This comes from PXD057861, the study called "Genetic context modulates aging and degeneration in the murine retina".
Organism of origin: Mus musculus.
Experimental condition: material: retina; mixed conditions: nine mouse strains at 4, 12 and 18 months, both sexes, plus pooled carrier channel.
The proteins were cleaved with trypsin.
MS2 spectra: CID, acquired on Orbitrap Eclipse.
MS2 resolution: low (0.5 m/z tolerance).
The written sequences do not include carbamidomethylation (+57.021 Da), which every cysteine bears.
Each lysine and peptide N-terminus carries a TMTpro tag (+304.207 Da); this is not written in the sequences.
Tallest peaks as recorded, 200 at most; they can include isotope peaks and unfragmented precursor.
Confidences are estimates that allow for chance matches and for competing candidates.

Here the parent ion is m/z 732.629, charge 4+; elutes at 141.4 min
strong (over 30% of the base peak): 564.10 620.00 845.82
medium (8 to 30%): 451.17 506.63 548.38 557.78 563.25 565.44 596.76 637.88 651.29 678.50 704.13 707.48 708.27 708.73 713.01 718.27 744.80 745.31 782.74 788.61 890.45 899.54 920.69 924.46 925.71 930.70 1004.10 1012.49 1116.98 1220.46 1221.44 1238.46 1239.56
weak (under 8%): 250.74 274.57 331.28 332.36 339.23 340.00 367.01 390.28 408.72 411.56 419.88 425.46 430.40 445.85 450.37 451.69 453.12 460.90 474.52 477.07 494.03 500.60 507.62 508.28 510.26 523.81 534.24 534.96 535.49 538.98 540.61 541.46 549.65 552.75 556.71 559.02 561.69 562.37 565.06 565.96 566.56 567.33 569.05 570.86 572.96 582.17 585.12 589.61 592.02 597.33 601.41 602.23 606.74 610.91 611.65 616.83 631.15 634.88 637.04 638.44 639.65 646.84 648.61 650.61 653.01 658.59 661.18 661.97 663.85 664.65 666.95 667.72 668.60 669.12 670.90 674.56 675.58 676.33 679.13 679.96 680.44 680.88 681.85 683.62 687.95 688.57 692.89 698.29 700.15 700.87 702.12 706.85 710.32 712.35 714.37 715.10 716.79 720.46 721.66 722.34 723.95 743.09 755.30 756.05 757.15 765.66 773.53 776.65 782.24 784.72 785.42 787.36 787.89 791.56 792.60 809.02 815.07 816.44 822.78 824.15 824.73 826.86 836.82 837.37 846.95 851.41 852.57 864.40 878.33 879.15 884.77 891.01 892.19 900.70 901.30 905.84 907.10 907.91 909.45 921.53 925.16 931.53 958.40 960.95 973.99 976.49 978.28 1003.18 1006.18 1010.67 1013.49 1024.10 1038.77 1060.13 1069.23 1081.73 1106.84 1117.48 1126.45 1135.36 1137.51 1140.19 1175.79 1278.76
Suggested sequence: TWT(ph)FCGTPEYVAPEIILNK
Reliability: 0.55
Competing matches: TWTFCGT(ph)PEYVAPEIILNK 0.25; T(ph)WTFCGTPEYVAPEIILNK 0.15
Observed mass: 2926.487 Da
Annotated peaks (best match):
451.17,y1
548.38,y2-NH3
564.10,a2
565.44,y2
620.00,b7^2
651.29,y9^2
678.50,y3
708.27,p-H3PO4^4
745.31,a3
791.56,y4
845.82,y12^2
890.45,b12-H2O^2
899.54,b12^2
924.46,y14^2
1012.49,b14^2
1137.51,b6
1220.46,b7-H2O
1238.46,b7
1239.56,b7 13C